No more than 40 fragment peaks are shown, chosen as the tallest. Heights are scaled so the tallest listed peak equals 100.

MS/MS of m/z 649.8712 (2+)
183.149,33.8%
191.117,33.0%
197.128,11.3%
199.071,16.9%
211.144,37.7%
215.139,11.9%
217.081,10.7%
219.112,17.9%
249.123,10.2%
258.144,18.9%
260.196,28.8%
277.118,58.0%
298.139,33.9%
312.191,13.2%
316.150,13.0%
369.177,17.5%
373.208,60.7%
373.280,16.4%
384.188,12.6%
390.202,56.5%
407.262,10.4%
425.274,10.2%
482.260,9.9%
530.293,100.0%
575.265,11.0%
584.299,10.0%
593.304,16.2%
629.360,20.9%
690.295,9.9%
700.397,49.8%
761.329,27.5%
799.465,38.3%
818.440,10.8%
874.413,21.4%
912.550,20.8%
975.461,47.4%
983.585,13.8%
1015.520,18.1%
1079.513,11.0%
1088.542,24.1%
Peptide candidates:
1) ESVALVAVPSAQK, near certain
Modifications: none
Intensity explained: 38%
Cleavages seen: 7 of 12
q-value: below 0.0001
Taxon: Chlorobaculum tepidum
Identified fragments:
199.071  b2-18
217.081  b2
258.144  y2-17
298.139  b3-18
316.150  b3
369.177  b4-18
384.188  internal PSAQ
482.260  b5-18
530.293  y5
629.360  y6
700.397  y7
799.465  y8
912.550  y9
983.585  y10

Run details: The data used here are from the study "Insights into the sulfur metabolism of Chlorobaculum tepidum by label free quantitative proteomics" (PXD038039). The analysed material came from Chlorobaculum tepidum TLS. Recorded for this sample: material: whole cell lysate; time: 40 hours post incubation. The sample was digested using trypsin. Ion dissociation was performed by HCD.